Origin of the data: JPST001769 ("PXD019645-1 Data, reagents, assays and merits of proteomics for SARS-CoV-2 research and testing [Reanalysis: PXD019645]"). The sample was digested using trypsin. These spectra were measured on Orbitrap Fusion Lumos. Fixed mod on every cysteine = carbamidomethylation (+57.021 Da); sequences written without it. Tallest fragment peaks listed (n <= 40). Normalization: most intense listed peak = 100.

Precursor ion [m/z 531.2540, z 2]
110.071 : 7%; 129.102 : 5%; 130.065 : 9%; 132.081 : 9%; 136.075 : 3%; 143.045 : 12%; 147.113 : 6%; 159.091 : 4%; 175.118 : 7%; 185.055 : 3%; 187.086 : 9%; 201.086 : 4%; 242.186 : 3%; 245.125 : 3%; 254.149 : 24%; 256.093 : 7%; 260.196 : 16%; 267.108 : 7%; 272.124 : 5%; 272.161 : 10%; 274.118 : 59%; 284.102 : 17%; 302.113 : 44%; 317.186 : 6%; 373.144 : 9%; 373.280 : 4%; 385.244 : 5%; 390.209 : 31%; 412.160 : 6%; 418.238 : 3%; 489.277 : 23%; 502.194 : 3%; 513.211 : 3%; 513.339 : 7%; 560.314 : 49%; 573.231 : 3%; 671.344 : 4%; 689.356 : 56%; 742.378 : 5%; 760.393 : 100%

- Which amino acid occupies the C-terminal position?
  It is arginine (R).

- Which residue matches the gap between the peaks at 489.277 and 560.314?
  A gap of 71.037 fits alanine (A), residue mass 71.037.

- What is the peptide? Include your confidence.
  DWAEAVGASR
Conf.: almost certain, 99%
Lower-ranked matches: -

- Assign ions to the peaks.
    760.393 y8
  274.118 a2
  689.356 y7
  560.314 y6
  302.113 b2
  390.209 y4
  489.277 y5
  284.102 b2-18
  175.118 y1
  742.378 y8-18
  272.124 internal AEA
  201.086 internal AE
  671.344 y7-18
  159.091 imm. W
  573.231 b5
  502.194 b4
  245.125 y2-17

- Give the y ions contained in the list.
  y1, y4, y5, y6, y7 and y8.